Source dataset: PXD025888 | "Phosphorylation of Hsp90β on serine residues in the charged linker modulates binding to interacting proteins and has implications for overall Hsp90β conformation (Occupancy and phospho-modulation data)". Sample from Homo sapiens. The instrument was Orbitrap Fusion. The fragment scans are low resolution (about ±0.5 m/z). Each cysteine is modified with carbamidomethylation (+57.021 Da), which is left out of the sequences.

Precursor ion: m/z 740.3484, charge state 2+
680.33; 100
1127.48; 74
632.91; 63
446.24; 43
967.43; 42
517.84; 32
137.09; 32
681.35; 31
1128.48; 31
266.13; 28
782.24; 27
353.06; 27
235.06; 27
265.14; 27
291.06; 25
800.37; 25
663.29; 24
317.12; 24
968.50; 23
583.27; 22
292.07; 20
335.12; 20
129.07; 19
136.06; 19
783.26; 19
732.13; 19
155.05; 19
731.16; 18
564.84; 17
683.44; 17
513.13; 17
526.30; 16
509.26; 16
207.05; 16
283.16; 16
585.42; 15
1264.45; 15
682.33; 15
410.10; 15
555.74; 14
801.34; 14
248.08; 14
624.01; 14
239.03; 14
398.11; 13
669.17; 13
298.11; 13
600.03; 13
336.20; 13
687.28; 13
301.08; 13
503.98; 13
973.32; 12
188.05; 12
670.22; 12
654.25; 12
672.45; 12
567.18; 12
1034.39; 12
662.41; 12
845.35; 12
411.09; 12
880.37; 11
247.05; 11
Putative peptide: NTHCSSLPHYQK(+8), probability 99%
Chemical formula: C56[13C]6H94N18[15N]2O20S
Mass error: +0.4 ppm
Matched intensity: 63%
Backbone bonds with an ion: 10 of 11
Protein match: Matrin-3 (MATR3, P43243)
Position in protein: 818-829
Fragment assignments: 680.33 [y5], 1127.48 [y9], 632.91 [y10(2+)], 446.24 [y3], 967.43 [y8], 517.84 [b9(2+)], 137.09 [y1-H2O], 681.35 [y5 M+1], 1128.48 [y9 M+1], 266.13 [y2-NH3], 782.24 [b7-H2O], 353.06 [b3], 265.14 [y2-H2O], 800.37 [b7], 663.29 [y5-NH3 or b11(2+)], 968.50 [y8 M+1], 583.27 [y4], 335.12 [b3-H2O], 136.06 [imm. Y], 155.05 [y1], 683.44 [y11(2+)], 513.13 [b4], 283.16 [y2], 1264.45 [y10], 801.34 [b7 M+1], 669.17 [b6-H2O], 687.28 [b6], 188.05 [a2], 1034.39 [b9], 662.41 [y5-H2O], 880.37 [y7 or b8-NH3]